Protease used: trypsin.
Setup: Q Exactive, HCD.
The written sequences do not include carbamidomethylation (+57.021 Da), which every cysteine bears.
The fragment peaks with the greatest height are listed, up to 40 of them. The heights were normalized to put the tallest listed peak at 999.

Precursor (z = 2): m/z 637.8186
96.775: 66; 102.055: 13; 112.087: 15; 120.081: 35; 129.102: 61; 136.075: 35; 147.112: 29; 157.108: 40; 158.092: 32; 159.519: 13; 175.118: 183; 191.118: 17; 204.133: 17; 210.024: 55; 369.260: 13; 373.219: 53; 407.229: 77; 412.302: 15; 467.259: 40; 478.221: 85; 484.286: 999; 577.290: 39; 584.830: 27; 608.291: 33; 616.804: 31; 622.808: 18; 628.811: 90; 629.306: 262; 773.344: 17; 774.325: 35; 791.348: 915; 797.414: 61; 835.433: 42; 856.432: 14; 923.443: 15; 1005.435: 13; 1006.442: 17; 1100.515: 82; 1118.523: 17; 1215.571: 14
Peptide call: RLVDPSESSER, 0.99
Modifications: none; Molecular formula: C51H87N17O21; Mass error: -2.8 ppm; Explained intensity: 80%; Bond coverage: 6 of 10; Measured neutral mass: 1273.623 Da
Peak annotations:
484.286 b4
791.348 y7
629.306 p-NH3^2+
175.118 y1
628.811 p-H2O^2+
478.221 y4
1100.515 b10
797.414 b7
157.108 y1-H2O
467.259 b4-NH3
774.325 y7-NH3
158.092 y1-NH3
1118.523 y10
773.344 y7-H2O
112.087 immonium R-NH3
102.055 immonium E
1005.435 y9
369.260 b3